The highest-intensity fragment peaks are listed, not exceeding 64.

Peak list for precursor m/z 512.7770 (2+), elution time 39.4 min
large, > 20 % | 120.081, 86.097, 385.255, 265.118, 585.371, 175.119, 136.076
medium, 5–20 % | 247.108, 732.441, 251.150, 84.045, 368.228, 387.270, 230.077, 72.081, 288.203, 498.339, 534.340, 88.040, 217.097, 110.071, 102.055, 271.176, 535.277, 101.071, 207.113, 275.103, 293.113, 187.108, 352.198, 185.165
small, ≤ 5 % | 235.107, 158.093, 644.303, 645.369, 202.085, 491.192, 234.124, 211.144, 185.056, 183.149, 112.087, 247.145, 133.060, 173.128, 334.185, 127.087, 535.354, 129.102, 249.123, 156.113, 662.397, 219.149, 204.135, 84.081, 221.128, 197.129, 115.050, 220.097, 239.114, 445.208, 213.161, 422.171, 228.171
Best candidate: EYFSLPLR
Certainty: very high, 99%
Molecular formula: C49H73N11O13 | Intensity explained: 70% | Cleavages seen: 6 of 7 | Precursor neutral mass: 1023.539 Da | Residues the ladder does not order: E1-Y2
Matched peaks:
ion	m/z
imm(E-H2O)	84.05
imm(L/I)	86.10
a1	102.06
imm(R-NH3)	112.09
imm(F)	120.08
imm(Y)	136.08
y1-NH3	158.09
y1	175.12
internal LP-CO	183.15
internal FS-CO	207.11
internal LP	211.14
internal FS-H2O	217.10
internal FS	235.11
a2	265.12
y2-NH3	271.18
b2-H2O	275.10
y2	288.20
b2	293.11
y3-NH3	368.23
y3	385.26
b3-H2O	422.17
y4	498.34
y5	585.37
y6	732.44
Probably co-isolated: LHTYELDQFVLR [z=3] - b2 251.15, b3 352.20, y3 387.27, y4 534.34, b5 644.30, y5 662.40

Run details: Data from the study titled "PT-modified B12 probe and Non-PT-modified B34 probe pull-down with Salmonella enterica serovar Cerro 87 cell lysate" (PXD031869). The sample material stems from Salmonella enterica subsp. enterica serovar Cerro. Sample details: strain: Cerro 87; material: cell lysate pull-down; medium: LB; treatment: PT-modified DNA probe B12 pull-down. Digested with trypsin. These spectra were measured on Q Exactive.